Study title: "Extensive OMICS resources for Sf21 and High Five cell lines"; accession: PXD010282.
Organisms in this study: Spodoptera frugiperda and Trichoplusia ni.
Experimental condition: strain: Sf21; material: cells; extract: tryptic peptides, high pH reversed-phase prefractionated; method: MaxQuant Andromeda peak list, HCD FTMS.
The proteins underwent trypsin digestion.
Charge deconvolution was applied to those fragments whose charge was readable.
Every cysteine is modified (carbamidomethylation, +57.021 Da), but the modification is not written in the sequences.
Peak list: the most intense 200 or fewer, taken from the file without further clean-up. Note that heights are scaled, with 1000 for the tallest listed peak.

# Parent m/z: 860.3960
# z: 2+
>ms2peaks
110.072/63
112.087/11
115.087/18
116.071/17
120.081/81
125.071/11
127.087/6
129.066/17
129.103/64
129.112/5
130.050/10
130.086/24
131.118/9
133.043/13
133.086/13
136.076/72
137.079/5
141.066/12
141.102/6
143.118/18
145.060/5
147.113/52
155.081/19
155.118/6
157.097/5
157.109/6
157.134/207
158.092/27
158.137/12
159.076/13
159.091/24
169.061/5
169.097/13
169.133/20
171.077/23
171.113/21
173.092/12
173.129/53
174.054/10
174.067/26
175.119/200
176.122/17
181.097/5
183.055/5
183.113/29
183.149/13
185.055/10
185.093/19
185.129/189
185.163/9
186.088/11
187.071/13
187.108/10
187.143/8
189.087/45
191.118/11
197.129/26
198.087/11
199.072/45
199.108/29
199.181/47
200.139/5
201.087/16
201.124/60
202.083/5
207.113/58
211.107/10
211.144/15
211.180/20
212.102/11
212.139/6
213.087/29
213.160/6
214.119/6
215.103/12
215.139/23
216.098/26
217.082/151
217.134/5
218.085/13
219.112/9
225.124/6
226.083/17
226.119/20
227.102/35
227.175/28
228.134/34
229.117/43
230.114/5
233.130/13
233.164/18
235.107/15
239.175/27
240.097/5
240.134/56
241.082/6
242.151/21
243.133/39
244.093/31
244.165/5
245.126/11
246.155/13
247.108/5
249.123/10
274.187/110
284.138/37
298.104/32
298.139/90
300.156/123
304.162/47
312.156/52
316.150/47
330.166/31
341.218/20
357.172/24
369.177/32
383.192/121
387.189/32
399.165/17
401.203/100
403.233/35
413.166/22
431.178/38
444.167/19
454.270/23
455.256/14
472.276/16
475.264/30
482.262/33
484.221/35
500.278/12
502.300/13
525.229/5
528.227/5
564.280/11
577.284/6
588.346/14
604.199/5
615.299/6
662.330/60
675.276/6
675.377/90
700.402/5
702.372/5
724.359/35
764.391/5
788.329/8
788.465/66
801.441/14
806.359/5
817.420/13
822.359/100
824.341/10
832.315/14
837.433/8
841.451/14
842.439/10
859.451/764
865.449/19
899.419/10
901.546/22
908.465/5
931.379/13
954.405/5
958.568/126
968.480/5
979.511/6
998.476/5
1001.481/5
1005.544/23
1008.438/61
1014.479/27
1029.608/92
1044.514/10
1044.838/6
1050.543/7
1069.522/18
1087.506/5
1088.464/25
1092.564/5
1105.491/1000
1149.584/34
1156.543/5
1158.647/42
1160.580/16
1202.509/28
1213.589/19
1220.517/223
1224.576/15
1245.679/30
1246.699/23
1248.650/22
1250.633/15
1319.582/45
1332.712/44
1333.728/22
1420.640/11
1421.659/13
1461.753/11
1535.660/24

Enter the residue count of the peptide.
It contains 14 residues.

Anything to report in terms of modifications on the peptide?
No modification to report.

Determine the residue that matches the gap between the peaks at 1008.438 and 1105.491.
The interval measures 97.053 and matches proline (P), residue mass 97.053.

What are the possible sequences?
ALDTVDPWCCVEVR (99%)

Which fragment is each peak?
y(1) 175.12
y(2) 274.19
y(3) 403.23
y(4) 502.30
y(5) 662.33
y(6) 822.36
y(7) 1008.44
y(8) 1105.49
y(9) 1220.52
y(10) 1319.58
y(11) 1420.64
y(12) 1535.66
b(2) 185.13
b(3) 300.16
b(4) 401.20
b(6) 615.30
y(1)-18 157.11
y(1)-17 158.09
y(8)-17 1088.46
y(9)-18 1202.51
b(4)-18 383.19
b(5)-18 482.26
a(2) 157.13
int(TV-28) 173.13
int(TV-18) 183.11
int(DP-28) 185.09
int(VD-28) 187.11
int(DT-28) 189.09
int(DT-18) 199.07
int(TV) 201.12
int(DP) 213.09
int(VD) 215.10
int(DT) 217.08
int(LD) 229.12
int(PW) 284.14
int(DTV-18) 298.14
int(VDP) 312.16
int(DTV) 316.15
int(LDT) 330.17
int(DPW) 399.17
int(DTVD) 431.18
int(PWC) 444.17
int(PWCC) 604.20
int(PWCCVE) 832.32
imm R-17 112.09
imm R 129.11
imm C(cam) 133.04
imm W 159.09
a(2) 13C 158.14
y(1) 13C 176.12
int(DT) 13C 218.09

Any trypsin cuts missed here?
Zero missed sites.